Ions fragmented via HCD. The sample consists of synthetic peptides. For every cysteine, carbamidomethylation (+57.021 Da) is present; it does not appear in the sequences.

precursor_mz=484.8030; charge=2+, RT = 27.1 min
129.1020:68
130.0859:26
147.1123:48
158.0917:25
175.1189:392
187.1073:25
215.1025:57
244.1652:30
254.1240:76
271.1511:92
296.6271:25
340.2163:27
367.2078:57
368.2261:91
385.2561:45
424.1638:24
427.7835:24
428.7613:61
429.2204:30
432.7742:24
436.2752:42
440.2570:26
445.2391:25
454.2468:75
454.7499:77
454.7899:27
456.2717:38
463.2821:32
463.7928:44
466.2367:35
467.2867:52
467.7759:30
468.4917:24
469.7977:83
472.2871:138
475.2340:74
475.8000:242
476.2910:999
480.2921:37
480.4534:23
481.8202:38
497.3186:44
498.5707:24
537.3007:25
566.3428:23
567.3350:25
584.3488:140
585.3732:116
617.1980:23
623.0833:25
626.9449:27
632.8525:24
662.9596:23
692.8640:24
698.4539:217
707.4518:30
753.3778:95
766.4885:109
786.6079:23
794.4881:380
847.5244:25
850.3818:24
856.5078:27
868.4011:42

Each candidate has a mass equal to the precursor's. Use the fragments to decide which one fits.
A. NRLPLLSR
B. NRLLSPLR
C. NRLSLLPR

NRLLSPLR, labeled B.

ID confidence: 99%
Ion assignments:
158.0917	y1-NH3
175.1189	y1
254.1240	b2-NH3
271.1511	b2
367.2078	b3-NH3
368.2261	y3-NH3
385.2561	y3
427.7835	y7++
472.2871	y4
475.8000	prec-H2O++
476.2910	prec-NH3++
480.2921	b4-NH3
497.3186	b4
566.3428	b5-H2O
584.3488	b5
585.3732	y5
698.4539	y6
766.4885	a7
794.4881	b7